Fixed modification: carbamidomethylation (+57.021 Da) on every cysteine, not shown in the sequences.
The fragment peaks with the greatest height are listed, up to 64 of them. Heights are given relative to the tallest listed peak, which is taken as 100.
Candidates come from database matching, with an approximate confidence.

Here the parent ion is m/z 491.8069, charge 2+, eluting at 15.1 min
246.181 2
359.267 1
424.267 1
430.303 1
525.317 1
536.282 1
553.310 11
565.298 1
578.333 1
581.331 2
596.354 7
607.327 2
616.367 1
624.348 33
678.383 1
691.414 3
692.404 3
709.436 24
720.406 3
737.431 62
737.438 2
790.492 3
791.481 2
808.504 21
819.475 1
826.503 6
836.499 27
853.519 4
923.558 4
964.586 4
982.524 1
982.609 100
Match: RPIGEALVK (prob. 0.99)
PTMs: none
Chemical formula: C44H79N13O12
Precursor error: +2.2 ppm
Share of listed intensity explained: 90%
Backbone bonds with an ion: 7 of 8
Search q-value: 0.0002
Order not shown by the fragments: P2-I3
Explained peaks: 982.61 prec+; 737.43 b_7+; 624.35 b_6+; 836.50 b_8+; 709.44 a_7+; 808.50 a_8+; 553.31 b_5+; 596.35 a_6+; 826.50 y_8+; 720.41 b_7-NH3+; 246.18 y_2+; 581.33 int. PIGEAL; 525.32 a_5+; 536.28 b_5-NH3+; 359.27 y_3+; 430.30 y_4+; 616.37 y_6+; 819.48 b_8-NH3+; 424.27 b_4+

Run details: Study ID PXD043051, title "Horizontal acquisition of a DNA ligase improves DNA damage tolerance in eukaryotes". Taxonomy: Adineta vaga. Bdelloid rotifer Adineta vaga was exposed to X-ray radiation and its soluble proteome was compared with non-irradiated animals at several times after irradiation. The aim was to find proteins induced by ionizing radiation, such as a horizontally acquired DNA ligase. Conditions of this sample: material: whole animal soluble protein extract. Digestion enzyme: trypsin. Spectra were acquired on timsTOF Pro.